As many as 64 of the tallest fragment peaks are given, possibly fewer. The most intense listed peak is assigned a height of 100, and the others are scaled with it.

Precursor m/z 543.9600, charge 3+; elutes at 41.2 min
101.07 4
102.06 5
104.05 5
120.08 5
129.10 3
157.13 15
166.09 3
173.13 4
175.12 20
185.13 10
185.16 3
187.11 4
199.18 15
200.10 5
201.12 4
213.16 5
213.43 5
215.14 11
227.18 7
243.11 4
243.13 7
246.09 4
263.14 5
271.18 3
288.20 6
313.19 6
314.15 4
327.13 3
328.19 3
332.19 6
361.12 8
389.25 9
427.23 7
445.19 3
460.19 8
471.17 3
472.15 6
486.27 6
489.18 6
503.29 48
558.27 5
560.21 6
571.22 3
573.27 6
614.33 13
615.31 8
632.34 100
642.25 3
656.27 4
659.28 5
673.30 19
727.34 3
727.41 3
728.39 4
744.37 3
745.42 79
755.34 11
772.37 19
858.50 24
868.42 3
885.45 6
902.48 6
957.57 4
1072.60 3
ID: IAQNMDVLIENTIR
Match probability: 99%
Alternatives: none
Formula: C69H120N20O23S; Theoretical neutral mass: 1628.8556 Da; Backbone bonds with an ion: 12 of 13; Precursor neutral mass: 1628.858 Da; Termini: one end was not made by the enzyme; Order taken from the database: I1-A2
Ion assignments:
101.07 4 immonium Q
102.06 5 immonium E
104.05 5 immonium M
120.08 5 ?
129.10 3 ?
157.13 15 a_2
166.09 3 ?
173.13 4 ?
175.12 20 y_1
185.13 10 b_2
185.16 3 VL-CO internal
187.11 4 ?
199.18 15 LI-CO internal
200.10 5 AQ internal
201.12 4 ?
213.16 5 VL internal
213.43 5 ?
215.14 11 TI internal
227.18 7 LI internal
243.11 4 QN internal
243.13 7 IE internal
246.09 4 NM internal
263.14 5 ?
271.18 3 y_2-NH3
288.20 6 y_2
313.19 6 b_3
314.15 4 AQN internal
327.13 3 ?
328.19 3 DVL internal
332.19 6 ?
361.12 8 NMD internal
389.25 9 y_3
427.23 7 b_4
445.19 3 AQNM internal
460.19 8 NMDV internal
471.17 3 ?
472.15 6 ?
486.27 6 y_4-NH3
489.18 6 QNMD internal
503.29 48 y_4
558.27 5 b_5
560.21 6 ?
571.22 3 ?
573.27 6 ?
614.33 13 y_5-H2O
615.31 8 y_5-NH3
632.34 100 y_5
642.25 3 ?
656.27 4 b_6-NH3
659.28 5 ?
673.30 19 b_6
727.34 3 ?
727.41 3 y_6-H2O
728.39 4 y_6-NH3
744.37 3 a_7
745.42 79 y_6
755.34 11 b_7-NH3
772.37 19 b_7
858.50 24 y_7
868.42 3 b_8-NH3
885.45 6 b_8
902.48 6 ?
957.57 4 y_8
1072.60 3 y_9

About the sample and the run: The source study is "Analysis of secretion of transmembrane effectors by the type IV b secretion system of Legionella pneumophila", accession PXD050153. Taxon: Legionella pneumophila. Proteolysis: trypsin. For these measurements the instrument was Q Exactive and fragmentation was done by HCD.